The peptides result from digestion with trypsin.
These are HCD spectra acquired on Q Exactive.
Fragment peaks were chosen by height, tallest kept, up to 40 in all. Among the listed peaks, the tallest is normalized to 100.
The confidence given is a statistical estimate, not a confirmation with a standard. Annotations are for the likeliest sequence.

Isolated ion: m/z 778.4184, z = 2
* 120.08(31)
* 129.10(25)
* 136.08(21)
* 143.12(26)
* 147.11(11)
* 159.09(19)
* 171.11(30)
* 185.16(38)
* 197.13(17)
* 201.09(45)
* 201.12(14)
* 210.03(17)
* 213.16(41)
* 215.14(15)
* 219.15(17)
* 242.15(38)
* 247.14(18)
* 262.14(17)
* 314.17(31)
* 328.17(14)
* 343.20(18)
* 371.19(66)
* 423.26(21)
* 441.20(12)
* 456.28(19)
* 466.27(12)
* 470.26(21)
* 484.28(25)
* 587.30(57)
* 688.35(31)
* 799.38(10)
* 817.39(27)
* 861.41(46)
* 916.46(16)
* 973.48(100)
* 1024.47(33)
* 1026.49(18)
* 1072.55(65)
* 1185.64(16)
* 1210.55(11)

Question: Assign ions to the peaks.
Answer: 147.11: y1 +K, 262.14: y2 +D, 587.30: y5 +PN[Deamidated]I, 688.35: y6 +T, 817.39: y7 +E, 916.46: y8 +V, 973.48: y9 +G, 1072.55: y10 +V, 1185.64: y11 +I, 171.11: b2 +GI, 242.15: b3 +A, 371.19: b4 +E, 484.28: b5 +I, 129.10: y1-18, 799.38: y7-18, 466.27: b5-18, 143.12: a2, 343.20: a4, 456.28: a5, 185.16: int(IV-28), 201.09: int(AE), 213.16: int(IV), 314.17: int(IAE), 441.20: int(PN[Deamidated]ID)

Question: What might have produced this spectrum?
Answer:
1. GIAEIVGVETPN[Deamidated]IDK (prob. 0.90)